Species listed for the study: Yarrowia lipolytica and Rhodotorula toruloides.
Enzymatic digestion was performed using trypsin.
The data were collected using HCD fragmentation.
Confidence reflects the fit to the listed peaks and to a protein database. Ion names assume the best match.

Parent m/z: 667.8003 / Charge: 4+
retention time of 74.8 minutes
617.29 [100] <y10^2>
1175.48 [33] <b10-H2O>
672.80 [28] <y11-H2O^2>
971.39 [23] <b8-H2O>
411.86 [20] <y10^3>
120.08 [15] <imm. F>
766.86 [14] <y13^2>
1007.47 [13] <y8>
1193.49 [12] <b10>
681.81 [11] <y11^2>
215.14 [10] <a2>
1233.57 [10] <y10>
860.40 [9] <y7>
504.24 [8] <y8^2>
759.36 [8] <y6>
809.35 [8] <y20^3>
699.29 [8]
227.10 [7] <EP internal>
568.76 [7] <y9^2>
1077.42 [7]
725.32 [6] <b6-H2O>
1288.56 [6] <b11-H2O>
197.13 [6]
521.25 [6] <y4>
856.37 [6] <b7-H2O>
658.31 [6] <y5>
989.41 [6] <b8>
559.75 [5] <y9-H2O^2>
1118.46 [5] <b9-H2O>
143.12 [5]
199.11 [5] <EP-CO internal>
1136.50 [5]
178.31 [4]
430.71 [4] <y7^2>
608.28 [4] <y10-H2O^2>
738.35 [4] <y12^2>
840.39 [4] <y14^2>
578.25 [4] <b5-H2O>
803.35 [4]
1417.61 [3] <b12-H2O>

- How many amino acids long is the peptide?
  22 residues long.

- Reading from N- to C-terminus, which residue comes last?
  It is arginine (R).

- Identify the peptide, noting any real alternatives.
  EIESHFMDFGLEPEFTTHNTMR - very strong

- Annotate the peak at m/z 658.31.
  The signal at m/z 658.31 corresponds to y5, namely the last 5 residues (HNTMR), charge 1+.

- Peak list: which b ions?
  b8 and b10.

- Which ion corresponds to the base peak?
  The identity of the m/z 617.29 peak is y10^2: the last 10 residues (PEFTTHNTMR), charge 2+.